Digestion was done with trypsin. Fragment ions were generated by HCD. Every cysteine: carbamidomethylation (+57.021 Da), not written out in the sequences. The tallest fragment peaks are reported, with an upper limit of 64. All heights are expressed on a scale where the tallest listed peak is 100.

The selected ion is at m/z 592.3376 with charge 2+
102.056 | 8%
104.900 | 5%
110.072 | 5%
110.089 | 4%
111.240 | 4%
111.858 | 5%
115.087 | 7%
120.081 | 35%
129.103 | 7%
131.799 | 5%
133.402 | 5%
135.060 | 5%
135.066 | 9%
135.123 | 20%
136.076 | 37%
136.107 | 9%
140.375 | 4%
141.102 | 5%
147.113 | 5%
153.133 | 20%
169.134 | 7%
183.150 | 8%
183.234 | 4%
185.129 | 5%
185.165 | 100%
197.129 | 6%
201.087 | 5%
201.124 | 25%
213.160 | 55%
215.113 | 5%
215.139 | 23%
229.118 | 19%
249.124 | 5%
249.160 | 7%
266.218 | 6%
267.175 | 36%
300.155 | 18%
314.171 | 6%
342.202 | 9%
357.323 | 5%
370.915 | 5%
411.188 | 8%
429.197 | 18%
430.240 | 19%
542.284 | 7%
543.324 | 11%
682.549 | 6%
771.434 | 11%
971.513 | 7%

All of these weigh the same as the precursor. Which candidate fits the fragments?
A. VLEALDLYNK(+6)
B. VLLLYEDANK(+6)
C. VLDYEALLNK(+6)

A - VLEALDLYNK(+6).

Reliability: high
Explained peaks: immonium E (102.056) | y1-H2O (135.123) | immonium Y (136.076) | y1-NH3 (136.107) | y1 (153.133) | int. AL (185.129) | a2 (185.165) | int. EA (201.087) | int. LD-CO (201.124) | b2 (213.160) | int. LD (229.118) | y2 (267.175) | int. ALD (300.155) | int. LEA (314.171) | b3 (342.202) | int. EALD (429.197) | y3 (430.240) | y4 (543.324) | y6 (771.434) | y8 (971.513)